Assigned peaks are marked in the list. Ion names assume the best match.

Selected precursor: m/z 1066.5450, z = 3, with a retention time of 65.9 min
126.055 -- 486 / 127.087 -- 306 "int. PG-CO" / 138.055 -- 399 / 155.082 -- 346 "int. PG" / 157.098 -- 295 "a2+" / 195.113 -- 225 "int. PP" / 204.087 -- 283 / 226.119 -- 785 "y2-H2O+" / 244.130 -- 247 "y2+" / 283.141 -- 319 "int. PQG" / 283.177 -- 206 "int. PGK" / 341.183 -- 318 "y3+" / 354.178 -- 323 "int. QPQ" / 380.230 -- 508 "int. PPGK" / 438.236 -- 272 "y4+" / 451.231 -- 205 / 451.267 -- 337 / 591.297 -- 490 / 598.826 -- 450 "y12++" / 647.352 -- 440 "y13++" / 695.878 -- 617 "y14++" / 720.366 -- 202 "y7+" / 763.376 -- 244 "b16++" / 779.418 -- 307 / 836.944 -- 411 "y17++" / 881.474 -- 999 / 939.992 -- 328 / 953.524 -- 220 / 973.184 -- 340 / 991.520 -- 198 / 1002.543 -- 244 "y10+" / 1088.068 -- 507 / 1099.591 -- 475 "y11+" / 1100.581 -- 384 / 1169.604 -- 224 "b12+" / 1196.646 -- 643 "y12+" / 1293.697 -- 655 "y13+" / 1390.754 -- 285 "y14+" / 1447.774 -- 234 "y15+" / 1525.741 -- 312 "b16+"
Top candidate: SPPGKPQ[+0.9840]GPPPQGGNQPQGPPPPPGKPQGPPPQ [about even]; SPPGKPQGPPPQ[+0.9840]GGNQPQGPPPPPGKPQGPPPQ [less likely]; SPPGKPQGPPPQGGNQ[+0.9840]PQGPPPPPGKPQGPPPQ [less likely]; SPPGKPQGPPPQGGN[+0.9840]QPQGPPPPPGKPQGPPPQ [less likely]
Measured neutral mass: 3196.613 Da

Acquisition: Species: Homo sapiens. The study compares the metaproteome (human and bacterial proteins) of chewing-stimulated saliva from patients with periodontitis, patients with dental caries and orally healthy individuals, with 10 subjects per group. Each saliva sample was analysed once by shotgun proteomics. Experimental condition: material: stimulated saliva; extract: LysC and trypsin digest; method: nano-LC C18 reversed phase, Q Exactive HF, top12 DDA HCD. Fragment ions were generated by HCD.